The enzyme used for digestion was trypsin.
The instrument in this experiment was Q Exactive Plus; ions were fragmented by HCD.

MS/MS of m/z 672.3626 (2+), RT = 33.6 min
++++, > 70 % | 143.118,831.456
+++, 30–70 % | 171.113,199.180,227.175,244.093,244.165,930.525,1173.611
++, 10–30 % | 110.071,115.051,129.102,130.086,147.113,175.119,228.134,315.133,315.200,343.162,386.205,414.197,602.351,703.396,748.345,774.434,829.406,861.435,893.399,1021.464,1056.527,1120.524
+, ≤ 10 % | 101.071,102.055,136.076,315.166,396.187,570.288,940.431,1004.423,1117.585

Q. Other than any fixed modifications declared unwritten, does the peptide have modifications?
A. No, nothing to report.

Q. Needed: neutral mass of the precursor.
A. Neutral mass = 2 × (m/z − 1.00728) = 1342.711 Da.

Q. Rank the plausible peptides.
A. AVGGEVGATSSLAPK
Assignment confidence: 99%

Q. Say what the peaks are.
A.
ion	m/z
y1	147.113
y2	244.165
y3	315.200
y6	602.351
y7	703.396
y8	774.434
y9	831.456
y10	930.525
y13	1173.611
b2	171.113
b3	228.134
b5	414.197
b7	570.288
b10	829.406
y1-H2O	129.102
y1-NH3	130.086
b5-H2O	396.187
a2	143.118
a5	386.205
int(GG)	115.051
int(GGE)	244.093
int(VGGE)	343.162
immonium E	102.055

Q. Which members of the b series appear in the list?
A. b2, b3, b5, b7 and b10.

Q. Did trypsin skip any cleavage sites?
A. No missed sites.

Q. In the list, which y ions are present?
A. y1, y2, y3, y6, y7, y8, y9, y10 and y13.

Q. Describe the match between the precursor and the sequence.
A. With a calculated m/z of 672.3619, the error comes to +1.0 ppm.